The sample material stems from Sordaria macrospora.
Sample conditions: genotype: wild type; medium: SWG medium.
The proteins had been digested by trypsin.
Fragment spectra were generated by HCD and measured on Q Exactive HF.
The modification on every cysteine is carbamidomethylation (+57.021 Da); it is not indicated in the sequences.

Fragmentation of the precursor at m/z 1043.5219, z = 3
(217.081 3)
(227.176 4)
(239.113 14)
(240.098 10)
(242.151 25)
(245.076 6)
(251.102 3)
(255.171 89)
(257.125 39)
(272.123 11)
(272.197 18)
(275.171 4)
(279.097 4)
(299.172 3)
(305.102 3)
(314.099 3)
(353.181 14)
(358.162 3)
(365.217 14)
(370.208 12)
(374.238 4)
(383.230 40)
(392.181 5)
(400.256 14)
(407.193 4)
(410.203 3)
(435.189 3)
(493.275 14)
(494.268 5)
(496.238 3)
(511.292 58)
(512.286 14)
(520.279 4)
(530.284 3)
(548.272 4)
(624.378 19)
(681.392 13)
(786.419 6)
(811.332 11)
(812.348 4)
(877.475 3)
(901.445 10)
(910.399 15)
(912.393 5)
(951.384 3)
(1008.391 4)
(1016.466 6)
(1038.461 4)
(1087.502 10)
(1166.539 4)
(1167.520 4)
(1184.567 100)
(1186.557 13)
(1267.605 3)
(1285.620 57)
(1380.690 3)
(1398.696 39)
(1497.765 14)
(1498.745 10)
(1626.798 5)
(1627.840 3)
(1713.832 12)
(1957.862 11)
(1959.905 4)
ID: (+27.99)-ILQQLGVDYIDESEVLTPADDQFHVQK (confidence 0.80)
Neutral mass: 3127.544 Da
Assignments: 217.081 [internal ES], 227.176 [a2], 242.151 [internal LQ], 245.076 [internal DE], 251.102 [internal DY-CO], 255.171 [b2], 257.125 [internal QQ], 272.123 [internal GVD], 275.171 [y2], 279.097 [internal DY], 299.172 [internal QLG], 358.162 [internal IDE], 365.217 [b3-H2O], 370.208 [internal LQQ], 374.238 [y3], 383.230 [b3], 392.181 [internal DYI], 435.189 [internal GVDY], 493.275 [b4-H2O], 494.268 [b4-NH3], 511.292 [b4], 624.378 [b5], 681.392 [b6], 786.419 [y6], 877.475 [b8-H2O], 901.445 [y7], 1016.466 [y8], 1087.502 [y9], 1166.539 [y10-H2O], 1184.567 [y10], 1267.605 [y11-H2O], 1285.620 [y11], 1380.690 [y12-H2O], 1398.696 [y12], 1497.765 [y13], 1626.798 [y14], 1713.832 [y15]